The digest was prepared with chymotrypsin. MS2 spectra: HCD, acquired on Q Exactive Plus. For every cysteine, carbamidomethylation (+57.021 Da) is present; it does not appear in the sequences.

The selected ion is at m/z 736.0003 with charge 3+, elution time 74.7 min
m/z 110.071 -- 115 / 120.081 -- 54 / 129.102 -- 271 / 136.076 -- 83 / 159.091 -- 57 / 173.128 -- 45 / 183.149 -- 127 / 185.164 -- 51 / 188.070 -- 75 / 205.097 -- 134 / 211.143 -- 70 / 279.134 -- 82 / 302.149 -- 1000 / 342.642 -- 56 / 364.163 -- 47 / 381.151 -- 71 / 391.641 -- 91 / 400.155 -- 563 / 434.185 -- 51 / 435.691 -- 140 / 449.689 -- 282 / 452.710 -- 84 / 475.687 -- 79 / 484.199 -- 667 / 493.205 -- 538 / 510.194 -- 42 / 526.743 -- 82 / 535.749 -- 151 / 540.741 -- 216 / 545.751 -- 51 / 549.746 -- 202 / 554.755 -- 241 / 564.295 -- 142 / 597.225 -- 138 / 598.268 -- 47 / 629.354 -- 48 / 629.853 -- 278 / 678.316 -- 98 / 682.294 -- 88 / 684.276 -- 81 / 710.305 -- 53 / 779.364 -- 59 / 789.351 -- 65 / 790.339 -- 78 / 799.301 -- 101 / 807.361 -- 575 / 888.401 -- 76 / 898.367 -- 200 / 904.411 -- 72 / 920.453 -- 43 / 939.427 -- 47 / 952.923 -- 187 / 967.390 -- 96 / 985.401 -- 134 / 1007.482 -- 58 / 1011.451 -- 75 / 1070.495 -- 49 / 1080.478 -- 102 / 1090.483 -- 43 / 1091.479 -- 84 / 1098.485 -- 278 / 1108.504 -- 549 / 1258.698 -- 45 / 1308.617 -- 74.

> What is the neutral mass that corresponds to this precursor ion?
A neutral mass of 2204.979 Da follows from (m/z − 1.00728) × 3.

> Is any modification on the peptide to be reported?
The answer is no.

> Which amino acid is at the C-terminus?
W, tryptophan.

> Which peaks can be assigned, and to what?
302.149 (y2), 484.199 (b8-H2O++), 400.155 (b6++), 1108.504 (y9), 493.205 (b8++), 449.689 (b7++), 1098.485 (b9), 554.755 (y9++), 540.741 (b9-H2O++), 549.746 (b9++), 898.367 (b7), 952.923 (b16++), 205.097 (y1), 985.401 (b8), 183.149 (int. LP-CO), 110.071 (Imm-H), 1080.478 (b9-H2O), 799.301 (b6), 678.316 (int. PLSEHN), 967.390 (b8-H2O), 391.641 (b6-NH3++), 682.294 (y5), 1091.479 (y9-NH3), 684.276 (b5), 888.401 (b15++), 1011.451 (y8), 1308.617 (b11), 381.151 (int. EHN), 211.143 (int. LP), 159.091 (Imm-W), 342.642 (b5++), 545.751 (y9-H2O++), 1070.495 (a9), 598.268 (b10++), 1090.483 (y9-H2O), 510.194 (int. EHNE)

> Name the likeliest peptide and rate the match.
  KCEEHDVSLPLSEHNEPW (confidence 99%)

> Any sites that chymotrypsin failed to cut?
Count: 1. Location: after L11.